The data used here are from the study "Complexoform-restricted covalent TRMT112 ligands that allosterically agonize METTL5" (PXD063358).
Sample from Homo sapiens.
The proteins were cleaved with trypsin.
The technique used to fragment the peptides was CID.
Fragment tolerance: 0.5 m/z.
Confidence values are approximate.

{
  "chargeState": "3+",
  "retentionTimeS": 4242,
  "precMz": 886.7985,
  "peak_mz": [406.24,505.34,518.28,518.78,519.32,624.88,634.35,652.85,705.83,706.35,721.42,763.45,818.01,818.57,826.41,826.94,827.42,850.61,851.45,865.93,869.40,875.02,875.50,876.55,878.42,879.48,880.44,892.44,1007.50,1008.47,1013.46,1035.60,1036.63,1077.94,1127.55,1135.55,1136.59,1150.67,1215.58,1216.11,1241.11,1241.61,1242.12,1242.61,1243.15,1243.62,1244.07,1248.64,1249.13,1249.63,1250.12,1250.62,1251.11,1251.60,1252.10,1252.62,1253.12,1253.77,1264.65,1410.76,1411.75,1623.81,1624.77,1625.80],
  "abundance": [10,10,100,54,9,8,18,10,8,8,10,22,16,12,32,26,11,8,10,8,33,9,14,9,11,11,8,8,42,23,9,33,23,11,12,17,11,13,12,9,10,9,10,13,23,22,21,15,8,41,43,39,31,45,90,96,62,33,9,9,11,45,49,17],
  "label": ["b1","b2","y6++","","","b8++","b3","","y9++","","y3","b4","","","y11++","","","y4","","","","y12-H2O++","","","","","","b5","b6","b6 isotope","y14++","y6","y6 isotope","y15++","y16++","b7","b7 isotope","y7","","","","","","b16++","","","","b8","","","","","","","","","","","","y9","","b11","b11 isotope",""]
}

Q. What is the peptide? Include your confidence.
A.
* (tmtpro)-TVEEEDQIFLDGQENK(tmtpro)R: 0.99

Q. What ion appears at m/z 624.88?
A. The peak at m/z 624.88 belongs to b8++, i.e. the first 8 residues (TVEEEDQI), charge 2+.

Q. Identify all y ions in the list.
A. y3, y4, y6, y7, y9, y11, y14, y15 and y16.

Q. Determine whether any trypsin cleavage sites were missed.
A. 1; cleavage was missed after K16.